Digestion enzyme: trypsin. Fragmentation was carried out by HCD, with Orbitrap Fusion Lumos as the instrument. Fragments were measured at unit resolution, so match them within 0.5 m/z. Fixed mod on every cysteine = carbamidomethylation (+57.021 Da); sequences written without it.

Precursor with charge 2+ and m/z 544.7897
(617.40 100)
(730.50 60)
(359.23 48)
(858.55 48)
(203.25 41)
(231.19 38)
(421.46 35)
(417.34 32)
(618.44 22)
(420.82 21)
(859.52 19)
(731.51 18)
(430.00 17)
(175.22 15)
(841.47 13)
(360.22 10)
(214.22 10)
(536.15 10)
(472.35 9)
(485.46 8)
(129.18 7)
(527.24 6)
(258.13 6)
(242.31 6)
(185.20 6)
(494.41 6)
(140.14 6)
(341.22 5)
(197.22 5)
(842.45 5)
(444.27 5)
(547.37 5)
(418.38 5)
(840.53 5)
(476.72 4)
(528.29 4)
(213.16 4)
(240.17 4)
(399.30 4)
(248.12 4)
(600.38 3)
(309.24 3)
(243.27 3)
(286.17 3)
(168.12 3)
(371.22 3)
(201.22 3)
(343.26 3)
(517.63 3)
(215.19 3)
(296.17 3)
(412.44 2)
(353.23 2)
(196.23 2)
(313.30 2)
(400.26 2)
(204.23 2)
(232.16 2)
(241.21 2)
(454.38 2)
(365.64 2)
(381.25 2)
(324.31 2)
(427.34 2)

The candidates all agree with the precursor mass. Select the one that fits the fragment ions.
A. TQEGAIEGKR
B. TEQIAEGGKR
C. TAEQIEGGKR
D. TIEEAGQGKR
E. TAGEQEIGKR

Answer: B, TEQIAEGGKR.

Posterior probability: 0.99
Peak identities:
y1 175.22
y4 417.34
y6 617.40
y6++ 309.24
y7 730.50
y8 858.55
y8++ 430.00
b2 231.19
b3 359.23
b4 472.35
y3-NH3 343.26
y4-H2O 399.30
y6-NH3 600.38
y8-H2O 840.53
y8-NH3 841.47
y8-H2O++ 420.82
y9-H2O++ 485.46
b2-H2O 213.16
b3-H2O 341.22
b4-H2O 454.38
a2 203.25
a4 444.27
precursor-H2O++ 536.15
y4 isotope 418.38
y6 isotope 618.44
y7 isotope 731.51
y8-NH3 isotope 842.45
y8 isotope 859.52